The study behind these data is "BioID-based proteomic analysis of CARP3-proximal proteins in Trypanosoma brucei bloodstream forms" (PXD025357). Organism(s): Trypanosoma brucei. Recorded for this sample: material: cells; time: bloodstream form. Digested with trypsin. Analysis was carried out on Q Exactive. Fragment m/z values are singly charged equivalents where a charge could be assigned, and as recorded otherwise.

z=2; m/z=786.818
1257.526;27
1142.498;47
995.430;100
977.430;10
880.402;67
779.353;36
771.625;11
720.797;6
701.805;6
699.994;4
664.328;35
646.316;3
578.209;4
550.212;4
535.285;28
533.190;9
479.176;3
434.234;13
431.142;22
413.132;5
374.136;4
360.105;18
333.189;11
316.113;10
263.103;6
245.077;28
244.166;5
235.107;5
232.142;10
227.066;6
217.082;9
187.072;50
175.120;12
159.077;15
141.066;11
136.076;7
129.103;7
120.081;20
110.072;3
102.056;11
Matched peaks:
102.056	imm E
120.081	imm F
159.077	a2
175.120	y1
187.072	b2
217.082	int DT
227.066	int DE-H2O
232.142	y2
235.107	int DF-CO
245.077	int DE
263.103	int DF
316.113	b3
333.189	y3
360.105	int DED
413.132	b4-H2O
431.142	b4
434.234	y4
479.176	int DFDT
535.285	y5
550.212	a5
578.209	b5
646.316	y6-H2O
664.328	y6
779.353	y7
880.402	y8
995.430	y9
1142.498	y10
1257.526	y11
Candidates, best first:
1) ADEDFDTDETTTGR | 99%
Modified residues: none; Elemental formula: C62H93N17O31; Backbone bonds with an ion: 12 of 13; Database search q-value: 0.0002; Protein match: Uncharacterized protein (Tb10.70.4650, Q38BV2); Residues: 265-278; Organism: Trypanosoma brucei; Neutral mass: 1571.621 Da; Stretches of unproven order: A1-D2